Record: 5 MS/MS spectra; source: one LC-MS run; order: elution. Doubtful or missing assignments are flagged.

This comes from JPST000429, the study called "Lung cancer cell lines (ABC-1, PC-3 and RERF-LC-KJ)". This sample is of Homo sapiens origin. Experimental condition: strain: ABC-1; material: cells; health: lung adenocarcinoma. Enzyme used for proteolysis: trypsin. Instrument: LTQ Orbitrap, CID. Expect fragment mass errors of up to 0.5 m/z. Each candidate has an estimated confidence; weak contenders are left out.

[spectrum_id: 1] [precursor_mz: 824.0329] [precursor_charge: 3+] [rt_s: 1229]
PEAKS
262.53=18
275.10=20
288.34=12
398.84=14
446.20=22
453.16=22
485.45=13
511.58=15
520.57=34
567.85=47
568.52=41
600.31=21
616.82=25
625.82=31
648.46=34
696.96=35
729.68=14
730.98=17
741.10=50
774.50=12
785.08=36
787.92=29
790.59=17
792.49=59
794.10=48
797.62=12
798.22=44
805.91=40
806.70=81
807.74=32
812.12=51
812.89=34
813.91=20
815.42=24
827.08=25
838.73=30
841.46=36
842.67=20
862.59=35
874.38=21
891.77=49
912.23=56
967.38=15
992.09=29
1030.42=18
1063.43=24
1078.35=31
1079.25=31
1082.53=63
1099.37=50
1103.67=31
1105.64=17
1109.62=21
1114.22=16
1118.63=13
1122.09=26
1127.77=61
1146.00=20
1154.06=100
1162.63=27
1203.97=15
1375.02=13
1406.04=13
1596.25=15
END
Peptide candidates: {"DTTSDKDDSLGSQQTNEQC[+71.0371]AQK": "probable"}
From protein: Nuclear autoantigen Sp-100 (SP100, P23497)
Location: 220-241
Species: Homo sapiens
Fragment assignments:
y4: 520.57
b11^2: 568.52
y5 or b6: 648.46
y12^2: 696.96
b14-18^2: 730.98
b15^2: 790.59
b16-18^2: 838.73
y7: 891.77
y16^2 or b17^2: 912.23
b18-18^2 or y17-18^2: 967.38
b19^2: 1063.43
y20^2: 1127.77
b21^2: 1162.63

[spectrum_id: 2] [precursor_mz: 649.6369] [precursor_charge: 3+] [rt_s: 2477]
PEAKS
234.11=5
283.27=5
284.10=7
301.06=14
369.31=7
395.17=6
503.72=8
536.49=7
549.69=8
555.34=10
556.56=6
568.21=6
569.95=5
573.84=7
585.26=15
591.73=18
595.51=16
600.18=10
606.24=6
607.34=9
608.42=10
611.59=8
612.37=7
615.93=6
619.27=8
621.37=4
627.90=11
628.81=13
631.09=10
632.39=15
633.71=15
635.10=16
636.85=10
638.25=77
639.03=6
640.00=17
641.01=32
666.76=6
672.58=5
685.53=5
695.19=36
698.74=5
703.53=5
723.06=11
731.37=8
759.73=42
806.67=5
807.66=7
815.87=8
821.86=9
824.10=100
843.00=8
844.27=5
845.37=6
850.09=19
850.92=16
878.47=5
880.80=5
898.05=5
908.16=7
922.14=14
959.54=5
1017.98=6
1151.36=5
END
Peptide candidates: unassigned

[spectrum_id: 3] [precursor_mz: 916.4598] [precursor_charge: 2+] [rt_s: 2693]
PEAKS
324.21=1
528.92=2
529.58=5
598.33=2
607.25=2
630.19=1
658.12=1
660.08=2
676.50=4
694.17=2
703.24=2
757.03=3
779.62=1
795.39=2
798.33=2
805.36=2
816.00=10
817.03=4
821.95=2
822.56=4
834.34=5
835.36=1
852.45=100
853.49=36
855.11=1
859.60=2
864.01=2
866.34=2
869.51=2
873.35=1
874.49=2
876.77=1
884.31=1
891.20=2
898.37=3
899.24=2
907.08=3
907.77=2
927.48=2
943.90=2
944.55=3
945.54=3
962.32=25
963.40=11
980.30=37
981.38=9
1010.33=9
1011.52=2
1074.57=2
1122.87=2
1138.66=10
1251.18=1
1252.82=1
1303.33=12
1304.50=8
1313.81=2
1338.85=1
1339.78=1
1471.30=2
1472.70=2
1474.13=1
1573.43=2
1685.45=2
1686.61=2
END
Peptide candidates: {"TSMC[+71.0371]SIQSAPPEPATLK": "probable"}
From protein: Calpastatin (CAST, P20810)
Location: 410-426
Species: Homo sapiens
Fragment assignments:
y14^2: 757.03
y8-18: 834.34
y8: 852.45
y8 13C: 853.49
b9-18: 962.32
b9: 980.30
b9 13C: 981.38
y10: 1010.33
y10 13C: 1011.52
y11: 1138.66
b12: 1303.33
b12 13C: 1304.50

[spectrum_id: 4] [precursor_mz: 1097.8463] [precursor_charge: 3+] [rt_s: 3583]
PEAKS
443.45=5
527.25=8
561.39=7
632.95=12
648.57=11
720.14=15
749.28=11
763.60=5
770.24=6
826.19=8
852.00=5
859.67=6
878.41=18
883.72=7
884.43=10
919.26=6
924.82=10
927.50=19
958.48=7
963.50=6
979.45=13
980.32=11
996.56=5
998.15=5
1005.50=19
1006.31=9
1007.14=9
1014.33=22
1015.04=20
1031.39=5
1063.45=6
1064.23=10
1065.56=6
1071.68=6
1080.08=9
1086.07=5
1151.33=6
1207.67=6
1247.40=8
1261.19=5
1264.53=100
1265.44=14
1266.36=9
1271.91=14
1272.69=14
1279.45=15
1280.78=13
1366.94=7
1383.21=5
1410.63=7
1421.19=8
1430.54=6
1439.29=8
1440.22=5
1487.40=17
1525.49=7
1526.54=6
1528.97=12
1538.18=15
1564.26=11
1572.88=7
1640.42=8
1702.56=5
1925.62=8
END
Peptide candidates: {"KPADDQDPIDALSGDLDSC[+71.0371]PSTTETSQNTAK": "probable"}
From protein: Calpastatin (CAST, P20810)
Location: 643-673
Species: Homo sapiens
Fragment assignments:
b5: 527.25
y5: 561.39
y12^2: 632.95
y7: 749.28
b7: 770.24
b16^2: 826.19
y8: 878.41
b17^2: 883.72
b18^2: 927.50
y9: 979.45
b19-18^2: 1005.50
y19^2: 1007.14
b19^2: 1014.33
b23^2: 1207.67
y12: 1264.53
y12 13C: 1265.44
b24^2: 1271.91
b12: 1279.45
y26^2: 1383.21
b27-18^2: 1421.19
b27^2: 1430.54
b28^2: 1487.40
y14: 1525.49
y14 13C: 1526.54
b30-18^2: 1564.26

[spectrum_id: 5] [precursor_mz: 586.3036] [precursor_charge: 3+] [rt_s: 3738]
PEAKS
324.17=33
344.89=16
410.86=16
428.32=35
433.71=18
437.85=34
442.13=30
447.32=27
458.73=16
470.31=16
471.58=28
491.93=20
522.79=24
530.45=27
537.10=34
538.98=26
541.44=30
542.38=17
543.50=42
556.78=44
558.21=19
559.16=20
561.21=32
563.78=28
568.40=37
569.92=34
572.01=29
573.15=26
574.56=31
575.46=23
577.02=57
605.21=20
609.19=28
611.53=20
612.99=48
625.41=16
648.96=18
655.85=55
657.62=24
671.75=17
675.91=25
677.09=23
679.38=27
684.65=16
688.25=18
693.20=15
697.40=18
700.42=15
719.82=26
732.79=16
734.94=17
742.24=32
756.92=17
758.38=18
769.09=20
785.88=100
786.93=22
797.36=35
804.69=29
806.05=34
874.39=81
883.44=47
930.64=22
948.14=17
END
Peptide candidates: {"WTPVGM(ox)ADLVAPEQVK": "unlikely", "HFNALGGWGELQNSVK": "unlikely"}
Fragment assignments for the first candidate:
b8^2: 437.85
y8^2: 442.13
b5: 541.44
y11^2: 609.19
b6: 688.25
y15^2: 785.88
b15^2: 806.05
b8: 874.39
y8: 883.44